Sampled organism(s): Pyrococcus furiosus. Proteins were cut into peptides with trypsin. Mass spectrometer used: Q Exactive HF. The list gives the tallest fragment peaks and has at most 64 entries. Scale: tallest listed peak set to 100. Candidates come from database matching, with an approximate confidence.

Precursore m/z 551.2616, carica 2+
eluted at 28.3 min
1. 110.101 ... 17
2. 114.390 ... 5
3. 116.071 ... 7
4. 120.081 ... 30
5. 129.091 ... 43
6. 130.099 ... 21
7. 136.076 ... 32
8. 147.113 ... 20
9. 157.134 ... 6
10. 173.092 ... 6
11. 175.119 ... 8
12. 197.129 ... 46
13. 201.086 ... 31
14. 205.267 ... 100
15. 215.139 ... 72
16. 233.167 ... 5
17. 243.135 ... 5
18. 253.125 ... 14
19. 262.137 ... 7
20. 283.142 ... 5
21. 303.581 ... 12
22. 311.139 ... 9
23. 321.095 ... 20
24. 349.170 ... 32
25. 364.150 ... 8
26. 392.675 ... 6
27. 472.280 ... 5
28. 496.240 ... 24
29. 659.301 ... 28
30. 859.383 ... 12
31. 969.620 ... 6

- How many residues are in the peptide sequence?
  9 residues long.

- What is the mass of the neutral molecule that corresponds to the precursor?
  1100.509 Da, found by subtracting 1.00728 from the m/z and multiplying the difference by 2.

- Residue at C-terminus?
  The residue is lysine (K).

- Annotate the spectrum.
    147.113 y1 +K
  262.137 y2 +D
  349.170 y3 +S
  496.240 y4 +F
  659.301 y5 +Y
  859.383 y7 +AE
  243.135 b2 +EI
  215.139 a2
  173.092 int AE-CO
  201.086 int AE
  283.142 int YF-CO
  311.139 int YF
  364.150 int AEY
  120.081 imm(F)
  136.076 imm(Y)

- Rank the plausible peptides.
  EIAEYFSDK
Confidence: confident

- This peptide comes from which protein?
  Ribose-phosphate pyrophosphokinase (prs, Q8U458), residues 141 to 149.